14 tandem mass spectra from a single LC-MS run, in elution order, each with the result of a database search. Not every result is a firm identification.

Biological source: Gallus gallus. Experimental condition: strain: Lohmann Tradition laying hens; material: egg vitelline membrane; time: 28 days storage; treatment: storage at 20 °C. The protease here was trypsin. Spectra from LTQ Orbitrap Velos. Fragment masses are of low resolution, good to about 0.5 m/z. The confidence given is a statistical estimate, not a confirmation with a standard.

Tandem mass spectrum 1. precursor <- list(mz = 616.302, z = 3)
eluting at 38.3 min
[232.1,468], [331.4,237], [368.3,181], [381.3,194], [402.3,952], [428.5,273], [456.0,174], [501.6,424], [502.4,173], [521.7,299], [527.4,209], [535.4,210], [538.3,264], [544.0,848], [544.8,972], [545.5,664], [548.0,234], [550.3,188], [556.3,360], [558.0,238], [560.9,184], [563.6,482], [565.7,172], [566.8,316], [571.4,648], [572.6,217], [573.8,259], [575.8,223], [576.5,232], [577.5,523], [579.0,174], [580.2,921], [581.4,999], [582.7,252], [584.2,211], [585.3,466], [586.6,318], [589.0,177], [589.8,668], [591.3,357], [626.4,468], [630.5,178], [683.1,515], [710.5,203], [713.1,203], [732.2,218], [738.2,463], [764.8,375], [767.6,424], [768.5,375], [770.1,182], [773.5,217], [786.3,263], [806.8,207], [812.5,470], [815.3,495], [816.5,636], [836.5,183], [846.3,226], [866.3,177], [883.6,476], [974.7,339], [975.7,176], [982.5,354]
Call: TNPAVIPIEC[Carbamidomethyl]HYPRR with an aluminium ion in place of three protons (+23.958 Da) (unlocalised), probability 90%
Matched peaks: 331.4 is y2 | 428.5 is y3 | 521.7 is y7^2 | 544.8 is y13^3 | 582.7 is y14^3 | 591.3 is y4 | 626.4 is y9^2 | 683.1 is y10^2 | 710.5 is b12^2 or y5-H2O | 732.2 is y11^2 | 816.5 is y13^2

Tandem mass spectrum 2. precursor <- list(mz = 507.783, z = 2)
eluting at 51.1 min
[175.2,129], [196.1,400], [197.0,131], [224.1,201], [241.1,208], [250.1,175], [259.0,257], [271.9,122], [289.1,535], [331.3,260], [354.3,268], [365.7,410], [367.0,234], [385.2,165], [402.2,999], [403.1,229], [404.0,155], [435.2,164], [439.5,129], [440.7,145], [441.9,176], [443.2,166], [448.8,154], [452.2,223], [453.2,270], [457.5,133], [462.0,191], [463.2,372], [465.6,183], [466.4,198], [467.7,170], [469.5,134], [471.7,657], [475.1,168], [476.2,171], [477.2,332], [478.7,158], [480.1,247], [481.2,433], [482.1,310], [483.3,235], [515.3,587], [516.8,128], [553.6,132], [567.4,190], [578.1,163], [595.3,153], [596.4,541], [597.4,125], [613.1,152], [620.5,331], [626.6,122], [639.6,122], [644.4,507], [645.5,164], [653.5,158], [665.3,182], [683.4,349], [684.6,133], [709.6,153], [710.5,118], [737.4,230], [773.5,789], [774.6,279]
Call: QLEELLNR, probability 99%
Matched peaks: 175.2 is y1 | 224.1 is b2-H2O | 289.1 is y2 | 385.2 is y3-NH3 | 402.2 is y3 | 403.1 is y3+i | 515.3 is y4 | 595.3 is b5-H2O | 644.4 is y5 | 645.5 is y5+i | 773.5 is y6 | 774.6 is y6+i

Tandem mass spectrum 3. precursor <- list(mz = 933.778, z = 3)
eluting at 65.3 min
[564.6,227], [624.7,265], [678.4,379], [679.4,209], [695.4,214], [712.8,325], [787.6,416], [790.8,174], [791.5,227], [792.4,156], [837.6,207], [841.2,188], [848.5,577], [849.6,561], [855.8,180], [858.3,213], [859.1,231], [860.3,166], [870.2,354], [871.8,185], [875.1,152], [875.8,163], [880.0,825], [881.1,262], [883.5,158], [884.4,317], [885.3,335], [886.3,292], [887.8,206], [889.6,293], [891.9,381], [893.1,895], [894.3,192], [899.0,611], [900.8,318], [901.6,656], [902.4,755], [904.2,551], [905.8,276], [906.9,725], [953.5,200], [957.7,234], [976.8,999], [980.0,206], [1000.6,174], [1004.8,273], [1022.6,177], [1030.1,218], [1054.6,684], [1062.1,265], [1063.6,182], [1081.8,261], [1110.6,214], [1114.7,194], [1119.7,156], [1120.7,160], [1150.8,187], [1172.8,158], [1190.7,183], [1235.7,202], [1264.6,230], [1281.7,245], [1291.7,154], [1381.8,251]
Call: GNTEYQM[Oxidation]EKALHFDSIAGLGGSTQTK, probability 25%; or GNTEYQMEKALH[Oxidation]FDSIAGLGGSTQTK, probability 10%
Localization is not certain.
Matched peaks, taking the likeliest candidate: 678.4 is y7 | 679.4 is y7+i | 791.5 is y8 | 841.2 is b14^2 | 848.5 is y9 | 884.4 is b15^2 | 885.3 is b25^3 | 976.8 is b17^2 | 1004.8 is b18^2 | 1119.7 is y12 | 1264.6 is b11-NH3 or y23^2 | 1281.7 is b11 | 1381.8 is y14

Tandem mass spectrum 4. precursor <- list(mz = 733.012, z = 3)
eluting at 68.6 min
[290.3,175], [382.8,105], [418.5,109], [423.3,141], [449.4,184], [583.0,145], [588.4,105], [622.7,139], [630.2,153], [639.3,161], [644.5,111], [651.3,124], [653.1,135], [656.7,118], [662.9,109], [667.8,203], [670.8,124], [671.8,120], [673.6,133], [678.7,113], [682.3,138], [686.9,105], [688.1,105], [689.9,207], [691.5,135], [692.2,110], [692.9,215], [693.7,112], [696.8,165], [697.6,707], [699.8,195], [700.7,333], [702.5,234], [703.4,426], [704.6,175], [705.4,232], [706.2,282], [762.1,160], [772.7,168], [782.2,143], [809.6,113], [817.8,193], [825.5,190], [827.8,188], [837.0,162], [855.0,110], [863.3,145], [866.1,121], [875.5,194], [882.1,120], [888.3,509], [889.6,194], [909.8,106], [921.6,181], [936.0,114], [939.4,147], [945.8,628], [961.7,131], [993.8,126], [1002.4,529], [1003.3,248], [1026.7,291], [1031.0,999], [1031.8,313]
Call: unknown

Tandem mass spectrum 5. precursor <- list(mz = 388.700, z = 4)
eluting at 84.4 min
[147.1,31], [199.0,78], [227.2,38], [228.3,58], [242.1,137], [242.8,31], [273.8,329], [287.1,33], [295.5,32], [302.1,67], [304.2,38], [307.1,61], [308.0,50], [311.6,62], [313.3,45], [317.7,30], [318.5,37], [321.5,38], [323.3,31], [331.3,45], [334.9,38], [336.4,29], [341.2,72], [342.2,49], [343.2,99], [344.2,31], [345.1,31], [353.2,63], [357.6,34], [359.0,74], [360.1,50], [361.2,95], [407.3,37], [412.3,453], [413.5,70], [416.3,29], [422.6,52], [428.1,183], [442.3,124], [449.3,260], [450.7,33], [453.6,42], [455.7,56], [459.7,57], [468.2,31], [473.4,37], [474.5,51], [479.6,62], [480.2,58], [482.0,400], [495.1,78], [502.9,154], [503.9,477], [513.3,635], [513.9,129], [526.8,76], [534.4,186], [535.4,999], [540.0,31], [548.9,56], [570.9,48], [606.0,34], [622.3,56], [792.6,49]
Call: LINAADLTLGPAAC[Carbamidomethyl]K with an aluminium ion in place of three protons (+23.958 Da); the site is not settled, probability 90%
Matched peaks: 147.1 is y1 | 227.2 is b2 | 242.1 is b5^2 | 273.8 is y5^2 | 313.3 is a3 | 341.2 is b3 | 361.2 is y3-NH3 | 412.3 is b4 | 413.5 is b4+i | 449.3 is y4 | 503.9 is b10^2 | 535.4 is y10^2 | 622.3 is b6

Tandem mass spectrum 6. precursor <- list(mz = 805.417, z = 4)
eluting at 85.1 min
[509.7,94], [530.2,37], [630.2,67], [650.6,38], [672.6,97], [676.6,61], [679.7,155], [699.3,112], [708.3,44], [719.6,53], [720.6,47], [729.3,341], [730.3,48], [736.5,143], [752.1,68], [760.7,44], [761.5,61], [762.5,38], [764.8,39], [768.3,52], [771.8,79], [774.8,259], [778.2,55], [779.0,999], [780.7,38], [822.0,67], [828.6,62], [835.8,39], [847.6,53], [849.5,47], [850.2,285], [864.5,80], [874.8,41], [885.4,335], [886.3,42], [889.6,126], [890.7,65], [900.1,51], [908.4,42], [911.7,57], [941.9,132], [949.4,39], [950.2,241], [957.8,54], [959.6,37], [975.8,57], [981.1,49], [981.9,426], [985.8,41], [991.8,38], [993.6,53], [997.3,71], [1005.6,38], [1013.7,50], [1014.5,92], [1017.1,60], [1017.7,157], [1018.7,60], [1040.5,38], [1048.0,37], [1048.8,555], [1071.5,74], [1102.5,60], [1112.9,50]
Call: AVAGSH[Oxidation]PVAVQC[Carbamidomethyl]QEAQLVVTVHRDLFGTGR, probability 15%; or AVAGSHP[Oxidation]VAVQC[Carbamidomethyl]QEAQLVVTVHRDLFGTGR, probability 10%
Localization is not certain.
Matched peaks, taking the likeliest candidate: 679.7 is y12^2 | 729.3 is y13^2 or y19^3 | 885.4 is y16^2

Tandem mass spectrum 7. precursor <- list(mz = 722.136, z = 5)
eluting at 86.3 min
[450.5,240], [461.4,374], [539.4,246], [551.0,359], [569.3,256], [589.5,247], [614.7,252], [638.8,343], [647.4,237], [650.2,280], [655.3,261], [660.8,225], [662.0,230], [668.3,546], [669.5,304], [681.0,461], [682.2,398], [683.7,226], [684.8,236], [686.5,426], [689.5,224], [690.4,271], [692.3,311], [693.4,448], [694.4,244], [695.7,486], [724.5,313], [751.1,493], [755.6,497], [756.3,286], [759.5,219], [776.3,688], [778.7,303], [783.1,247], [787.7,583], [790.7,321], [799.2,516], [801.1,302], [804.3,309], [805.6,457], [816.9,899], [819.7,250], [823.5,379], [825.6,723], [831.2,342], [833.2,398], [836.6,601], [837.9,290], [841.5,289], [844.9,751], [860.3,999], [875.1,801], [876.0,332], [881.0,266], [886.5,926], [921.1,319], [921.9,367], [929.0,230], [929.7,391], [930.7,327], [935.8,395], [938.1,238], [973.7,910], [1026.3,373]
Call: HGLDNYRGYSLGNW[Oxidation]VC[Carbamidomethyl]AAKFESNFNTQATNR, probability 35%
Matched peaks: 461.4 is y4 | 589.5 is y5 | 660.8 is b17^3 | 690.4 is y6 | 724.5 is b13^2 | 804.3 is y7 | 825.6 is b14^2 | 875.1 is b15^2 | 1026.3 is b18^2

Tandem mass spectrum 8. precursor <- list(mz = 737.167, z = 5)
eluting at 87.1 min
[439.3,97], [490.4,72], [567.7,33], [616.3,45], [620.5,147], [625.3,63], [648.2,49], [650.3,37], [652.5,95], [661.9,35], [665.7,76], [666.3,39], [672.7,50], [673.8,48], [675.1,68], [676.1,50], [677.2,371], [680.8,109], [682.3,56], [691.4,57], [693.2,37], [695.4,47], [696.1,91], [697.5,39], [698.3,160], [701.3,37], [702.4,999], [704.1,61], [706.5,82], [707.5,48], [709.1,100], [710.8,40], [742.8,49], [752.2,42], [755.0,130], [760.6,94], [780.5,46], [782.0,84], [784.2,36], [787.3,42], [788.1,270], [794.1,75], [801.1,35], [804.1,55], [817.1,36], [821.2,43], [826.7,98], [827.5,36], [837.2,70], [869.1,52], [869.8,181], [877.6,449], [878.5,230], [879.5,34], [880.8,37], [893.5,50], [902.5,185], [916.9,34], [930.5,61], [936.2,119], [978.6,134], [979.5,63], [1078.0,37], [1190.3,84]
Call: unknown

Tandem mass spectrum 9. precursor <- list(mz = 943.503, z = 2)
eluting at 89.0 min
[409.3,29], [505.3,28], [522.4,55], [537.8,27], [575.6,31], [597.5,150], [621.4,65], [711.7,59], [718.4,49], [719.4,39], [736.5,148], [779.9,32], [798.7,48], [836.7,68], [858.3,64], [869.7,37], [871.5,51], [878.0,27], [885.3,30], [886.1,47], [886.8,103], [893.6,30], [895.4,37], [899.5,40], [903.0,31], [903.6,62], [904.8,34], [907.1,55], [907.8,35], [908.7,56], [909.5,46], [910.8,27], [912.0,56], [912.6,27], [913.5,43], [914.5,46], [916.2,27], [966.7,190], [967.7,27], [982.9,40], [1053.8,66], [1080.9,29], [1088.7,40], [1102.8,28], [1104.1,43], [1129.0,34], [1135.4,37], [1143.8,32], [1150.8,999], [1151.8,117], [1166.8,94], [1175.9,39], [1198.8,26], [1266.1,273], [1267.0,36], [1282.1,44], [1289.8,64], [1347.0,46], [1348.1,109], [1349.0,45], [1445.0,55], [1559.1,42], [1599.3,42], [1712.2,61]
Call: none found

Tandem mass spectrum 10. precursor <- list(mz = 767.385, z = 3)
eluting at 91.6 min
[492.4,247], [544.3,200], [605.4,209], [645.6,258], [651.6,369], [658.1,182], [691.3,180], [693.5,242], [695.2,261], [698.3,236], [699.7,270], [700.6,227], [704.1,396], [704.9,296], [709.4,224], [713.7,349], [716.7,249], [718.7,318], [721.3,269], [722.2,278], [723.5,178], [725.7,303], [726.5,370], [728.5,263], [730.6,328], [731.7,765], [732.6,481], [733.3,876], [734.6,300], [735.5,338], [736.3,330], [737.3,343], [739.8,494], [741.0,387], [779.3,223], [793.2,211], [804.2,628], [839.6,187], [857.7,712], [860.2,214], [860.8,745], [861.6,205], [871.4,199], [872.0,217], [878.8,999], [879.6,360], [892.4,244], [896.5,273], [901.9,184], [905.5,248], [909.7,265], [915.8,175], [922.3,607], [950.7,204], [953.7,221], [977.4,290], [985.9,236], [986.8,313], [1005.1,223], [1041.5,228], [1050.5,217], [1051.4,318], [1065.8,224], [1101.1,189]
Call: VTEQESKPVQM[Oxidation]MYQIGLFR, probability 35%; or VTEQESKPVQMM[Oxidation]YQIGLFR, probability 30%; or VTEQESKP[Oxidation]VQMMYQIGLFR, probability 5%
Localization is not certain.
Matched peaks, taking the likeliest candidate: 492.4 is y4 | 605.4 is y5 | 733.3 is y6 | 857.7 is y14^2 | 896.5 is y7 | 922.3 is y15^2 | 985.9 is y16^2 | 1050.5 is y17^2 | 1101.1 is y18^2

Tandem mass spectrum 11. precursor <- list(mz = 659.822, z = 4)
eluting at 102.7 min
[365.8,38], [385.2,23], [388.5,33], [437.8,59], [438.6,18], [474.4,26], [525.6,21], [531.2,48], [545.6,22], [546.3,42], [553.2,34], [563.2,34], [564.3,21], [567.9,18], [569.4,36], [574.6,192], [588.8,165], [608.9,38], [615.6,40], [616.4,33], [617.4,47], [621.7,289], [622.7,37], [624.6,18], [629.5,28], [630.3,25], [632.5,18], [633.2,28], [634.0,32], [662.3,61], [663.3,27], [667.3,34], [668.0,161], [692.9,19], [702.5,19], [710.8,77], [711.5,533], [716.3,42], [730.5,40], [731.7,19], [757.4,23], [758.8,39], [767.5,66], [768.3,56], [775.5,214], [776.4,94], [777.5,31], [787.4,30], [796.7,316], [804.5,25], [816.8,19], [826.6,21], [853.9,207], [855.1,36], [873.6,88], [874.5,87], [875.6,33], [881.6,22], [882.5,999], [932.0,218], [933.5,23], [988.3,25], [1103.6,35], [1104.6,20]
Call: C[Carbamidomethyl]SDEAVLVGDGLSWGRFGPWSK[Carbamidomethyl]R, probability 70%
Matched peaks: 563.2 is b5 | 574.6 is y9^2 | 588.8 is y15^3 | 621.7 is y16^3 | 662.3 is b6 | 663.3 is b6+i | 730.5 is y5 | 731.7 is y5+i | 757.4 is b7-H2O | 767.5 is y12^2 | 775.5 is b7 | 776.4 is b7+i | 853.9 is y14^2 | 988.3 is y17^2 | 1103.6 is b11 | 1104.6 is b11+i

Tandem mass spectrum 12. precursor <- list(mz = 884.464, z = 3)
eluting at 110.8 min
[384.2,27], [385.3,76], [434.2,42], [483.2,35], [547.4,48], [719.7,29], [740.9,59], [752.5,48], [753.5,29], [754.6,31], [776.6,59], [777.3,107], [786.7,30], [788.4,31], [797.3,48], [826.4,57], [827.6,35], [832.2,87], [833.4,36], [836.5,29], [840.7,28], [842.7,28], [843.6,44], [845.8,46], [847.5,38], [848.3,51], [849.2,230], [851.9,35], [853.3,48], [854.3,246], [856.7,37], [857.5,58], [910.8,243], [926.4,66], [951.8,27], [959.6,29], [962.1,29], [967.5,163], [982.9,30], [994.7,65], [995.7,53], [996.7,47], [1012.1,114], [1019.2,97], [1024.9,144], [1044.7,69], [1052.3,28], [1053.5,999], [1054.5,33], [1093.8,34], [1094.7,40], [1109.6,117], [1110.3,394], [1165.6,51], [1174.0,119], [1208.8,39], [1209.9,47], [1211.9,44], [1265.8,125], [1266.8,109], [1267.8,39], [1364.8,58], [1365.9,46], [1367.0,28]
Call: TGFQLGDILNIQAEVSTENHVPLR, probability 99%
Matched peaks: 385.3 is y3 | 434.2 is b4 | 547.4 is b5 | 832.2 is b8 or y22^3 | 854.3 is y15^2 | 910.8 is y16^2 | 967.5 is y17^2 | 1024.9 is y18^2 | 1053.5 is y19^2 | 1109.6 is y20^2

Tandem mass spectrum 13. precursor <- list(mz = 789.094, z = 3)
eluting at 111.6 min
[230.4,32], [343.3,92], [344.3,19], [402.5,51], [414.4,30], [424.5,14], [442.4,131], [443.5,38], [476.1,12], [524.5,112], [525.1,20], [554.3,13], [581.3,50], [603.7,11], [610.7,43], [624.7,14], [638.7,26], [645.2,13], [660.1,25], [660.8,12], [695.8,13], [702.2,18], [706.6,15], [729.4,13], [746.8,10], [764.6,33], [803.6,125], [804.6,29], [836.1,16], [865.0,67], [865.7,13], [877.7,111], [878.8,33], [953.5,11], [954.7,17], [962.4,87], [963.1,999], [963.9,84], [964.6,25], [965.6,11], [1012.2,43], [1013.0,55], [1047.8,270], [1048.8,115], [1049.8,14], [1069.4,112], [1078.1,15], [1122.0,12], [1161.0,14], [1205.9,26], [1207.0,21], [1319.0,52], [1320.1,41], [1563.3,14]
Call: TQLVPVGPATLQLPFPSH[Oxidation]YQR, probability 45%; or TQLVPVGPATLQLPFP[Oxidation]SHYQR, probability 20%
Localization is not certain.
Matched peaks, taking the likeliest candidate: 230.4 is b2 | 343.3 is b3 | 402.5 is y6^2 | 414.4 is a4 | 442.4 is b4 | 443.5 is b4+i | 524.5 is y8^2 | 581.3 is y9^2 | 610.7 is a6 | 638.7 is b6 | 660.1 is b13^2 | 764.6 is a8 | 803.6 is y6 | 804.6 is y6+i | 962.4 is y17^2 | 964.6 is b10 | 965.6 is b10+i | 1012.2 is y18^2 | 1047.8 is y8 | 1048.8 is y8+i | 1205.9 is b12 | 1207.0 is b12+i | 1319.0 is b13 | 1320.1 is b13+i

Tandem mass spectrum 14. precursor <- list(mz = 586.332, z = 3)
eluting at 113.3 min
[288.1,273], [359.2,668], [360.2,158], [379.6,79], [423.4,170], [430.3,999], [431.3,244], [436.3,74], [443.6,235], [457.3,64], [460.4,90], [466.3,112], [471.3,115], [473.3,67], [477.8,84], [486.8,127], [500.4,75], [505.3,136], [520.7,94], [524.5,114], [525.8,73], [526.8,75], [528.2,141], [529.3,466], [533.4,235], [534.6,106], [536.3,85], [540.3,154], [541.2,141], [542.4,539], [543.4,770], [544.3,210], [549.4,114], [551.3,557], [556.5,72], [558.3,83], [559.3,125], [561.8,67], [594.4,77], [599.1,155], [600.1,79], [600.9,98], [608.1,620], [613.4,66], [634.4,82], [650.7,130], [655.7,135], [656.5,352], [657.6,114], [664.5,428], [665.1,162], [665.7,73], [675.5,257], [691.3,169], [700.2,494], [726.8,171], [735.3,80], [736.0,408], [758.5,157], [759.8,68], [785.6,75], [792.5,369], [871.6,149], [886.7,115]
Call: KQEN[Deamidated]SAVITELLAALR, probability 55%; or KQ[Deamidated]ENSAVITELLAALR, probability 40%
Localization is not certain.
Matched peaks, taking the likeliest candidate: 288.1 is y2 | 359.2 is y3 | 360.2 is y3+i | 379.6 is b7^2 | 430.3 is y4 | 431.3 is y4+i | 436.3 is b8^2 | 473.3 is a4 | 486.8 is b9^2 | 500.4 is y9^2 | 542.4 is b10-H2O^2 | 543.4 is y5 | 544.3 is y5+i | 551.3 is b10^2 | 608.1 is b11^2 | 656.5 is y6 | 657.6 is y6+i | 664.5 is b12^2 | 700.2 is b13^2 | 735.3 is b14^2 | 758.5 is b7 | 785.6 is y7 | 871.6 is b8 | 886.7 is y8